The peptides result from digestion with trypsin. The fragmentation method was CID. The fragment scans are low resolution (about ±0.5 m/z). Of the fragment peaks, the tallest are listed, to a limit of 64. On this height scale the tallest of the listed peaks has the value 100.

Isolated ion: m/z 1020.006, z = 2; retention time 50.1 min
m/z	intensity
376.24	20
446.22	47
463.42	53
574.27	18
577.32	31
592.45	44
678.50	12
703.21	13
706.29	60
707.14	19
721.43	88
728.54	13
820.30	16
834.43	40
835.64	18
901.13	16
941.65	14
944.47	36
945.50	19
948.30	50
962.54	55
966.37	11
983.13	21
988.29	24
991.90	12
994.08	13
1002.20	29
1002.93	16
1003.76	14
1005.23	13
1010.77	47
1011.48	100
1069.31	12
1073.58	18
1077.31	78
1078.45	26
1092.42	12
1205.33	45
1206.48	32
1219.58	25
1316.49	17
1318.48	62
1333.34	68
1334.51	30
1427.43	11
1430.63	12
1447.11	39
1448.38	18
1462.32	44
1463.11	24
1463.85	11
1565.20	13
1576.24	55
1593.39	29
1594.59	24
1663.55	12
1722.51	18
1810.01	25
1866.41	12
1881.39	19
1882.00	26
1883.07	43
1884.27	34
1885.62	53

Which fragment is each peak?
376.24 = y_1, 463.42 = y_2, 592.45 = y_3, 721.43 = y_4, 834.43 = y_5, 962.54 = y_6, 1219.58 = y_8, 1333.34 = y_9, 446.22 = b_2, 577.32 = b_3, 706.29 = b_4, 820.30 = b_5, 948.30 = b_6, 1077.31 = b_7, 1205.33 = b_8, 1318.48 = b_9, 1663.55 = b_12, 574.27 = y_3-H2O, 703.21 = y_4-H2O, 1073.58 = y_7-H2O, 1430.63 = b_10-NH3, 1010.77 = precursor-H2O++, 707.14 = b_4 M+1, 1078.45 = b_7 M+1, 1206.48 = b_8 M+1, 1334.51 = y_9 M+1

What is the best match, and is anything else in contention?
[TMT6plex]-SEMENQEQIEESK[TMT6plex] (confidence 99%)

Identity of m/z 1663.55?
Assignment for m/z 1663.55: b_12, i.e. the first 12 residues (SEMENQEQIEES), charge 1+.

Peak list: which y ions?
y1, y2, y3, y4, y5, y6, y8 and y9.

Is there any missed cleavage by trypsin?
Missed cleavages: none.

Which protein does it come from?
Protein disulfide-isomerase TMX3 (Tmx3, Q8BXZ1, Mus musculus), residues 418 to 430.